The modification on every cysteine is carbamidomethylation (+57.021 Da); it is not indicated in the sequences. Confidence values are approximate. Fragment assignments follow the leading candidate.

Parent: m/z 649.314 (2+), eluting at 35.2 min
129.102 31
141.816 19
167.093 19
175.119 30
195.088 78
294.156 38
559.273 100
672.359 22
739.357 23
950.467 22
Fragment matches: 559.273 y5, 672.359 y6 +L, 195.088 b2 +GH, 294.156 b3 +V, 739.357 b7, 129.102 y1-H2O, 167.093 a2
Leading candidate: GHVM(+15.99)NALPEDAK
Certainty: probable, 90%
Mods: oxidation on M4
Molecular formula: C54H88N16O19S
Calculated monoisotopic mass: 1296.6132 Da
Explained intensity: 81%
Bonds covered: 4 of 11
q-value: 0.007
Precursor neutral mass: 1296.613 Da
Order not fixed by the main ion series: G1-H2, M4-A6, P8-K12

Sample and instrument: The peptides result from digestion with trypsin. Run on Q Exactive HF.